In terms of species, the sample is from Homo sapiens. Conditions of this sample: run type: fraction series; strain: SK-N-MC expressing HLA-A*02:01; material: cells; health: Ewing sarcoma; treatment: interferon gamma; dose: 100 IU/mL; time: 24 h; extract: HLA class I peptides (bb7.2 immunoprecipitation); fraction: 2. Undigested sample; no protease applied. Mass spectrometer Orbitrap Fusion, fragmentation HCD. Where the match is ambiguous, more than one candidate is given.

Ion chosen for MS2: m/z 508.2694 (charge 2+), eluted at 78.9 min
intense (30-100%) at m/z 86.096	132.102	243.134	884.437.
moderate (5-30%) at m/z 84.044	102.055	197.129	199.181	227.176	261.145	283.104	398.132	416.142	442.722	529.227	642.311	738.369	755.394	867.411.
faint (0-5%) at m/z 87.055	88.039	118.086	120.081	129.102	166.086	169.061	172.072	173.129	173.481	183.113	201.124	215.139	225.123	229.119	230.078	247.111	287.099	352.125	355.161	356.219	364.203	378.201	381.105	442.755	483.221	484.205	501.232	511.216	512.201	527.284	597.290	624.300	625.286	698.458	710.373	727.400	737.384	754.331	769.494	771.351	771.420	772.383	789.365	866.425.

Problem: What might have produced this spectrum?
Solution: ILEGNDIEL
Conf.: 99%
Other possibilities: none close

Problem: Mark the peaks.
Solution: y1 132.102; y2 261.145; y7 789.365; b2 227.176; b3 356.219; b5 527.284; b6 642.311; b7 755.394; b8 884.437; y2-H2O 243.134; y7-H2O 771.351; b6-H2O 624.300; b6-NH3 625.286; b7-H2O 737.384; b7-NH3 738.369; b8-H2O 866.425; b8-NH3 867.411; a2 199.181; a7 727.400; internal GN 172.072; internal DI-CO 201.124; internal DI 229.119; internal ND 230.078; internal GND 287.099; internal EGND 416.142; Imm-E-H2O 84.044; Imm-L/I 86.096; Imm-N 87.055; Imm-D 88.039; Imm-E 102.055